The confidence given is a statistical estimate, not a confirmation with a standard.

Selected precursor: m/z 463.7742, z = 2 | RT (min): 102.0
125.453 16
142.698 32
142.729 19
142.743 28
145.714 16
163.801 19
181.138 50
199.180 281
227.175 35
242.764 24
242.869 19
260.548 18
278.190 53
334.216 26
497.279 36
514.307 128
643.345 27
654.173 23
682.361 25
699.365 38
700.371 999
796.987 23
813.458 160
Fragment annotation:
181.138: y1
199.180: a2
227.175: b2
334.216: y3-NH3
497.279: y4-NH3
514.307: y4
643.345: y5
682.361: y6-H2O
700.371: y6
813.458: y7
Matches:
- LIGEYGLR[+6.0201]: very high
Modifications: a heavy SILAC label on R8; Calculated mass: 925.5328 Da; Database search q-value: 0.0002

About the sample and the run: Sample origin: Homo sapiens. Conditions of this sample: strain: HEK293T; material: cells; extract: FLAG pull-down of PP7-tagged RNA. The protease here was trypsin. Fragment spectra were generated by HCD and measured on Orbitrap Fusion.